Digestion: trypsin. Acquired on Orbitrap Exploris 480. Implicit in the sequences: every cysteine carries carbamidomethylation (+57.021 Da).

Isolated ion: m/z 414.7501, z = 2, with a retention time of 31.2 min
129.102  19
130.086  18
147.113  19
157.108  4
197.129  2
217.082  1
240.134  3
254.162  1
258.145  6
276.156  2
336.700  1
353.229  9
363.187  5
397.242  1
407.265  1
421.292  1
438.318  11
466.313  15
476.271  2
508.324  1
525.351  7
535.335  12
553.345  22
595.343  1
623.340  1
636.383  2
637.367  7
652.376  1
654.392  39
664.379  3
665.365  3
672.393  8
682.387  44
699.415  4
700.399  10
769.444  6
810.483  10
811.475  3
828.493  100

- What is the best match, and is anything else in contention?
  RPVISEK, probability 99%

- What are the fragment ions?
  828.49 → precursor
682.39 → b6
654.39 → a6
553.35 → b5
129.10 → y1-H2O
147.11 → y1
130.09 → y1-NH3
466.31 → b4
535.34 → b5-H2O
438.32 → a4
353.23 → b3
672.39 → y6
525.35 → a5
258.15 → y2-H2O
363.19 → y3
665.37 → b6-NH3
664.38 → b6-H2O
476.27 → y4
276.16 → y2
197.13 → int. PV
336.70 → y6²⁺
254.16 → b2
397.24 → int. PVIS
217.08 → int. SE

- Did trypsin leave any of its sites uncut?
  None.

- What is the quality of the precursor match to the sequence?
  -1.0 ppm, based on a calculated m/z of 414.7505.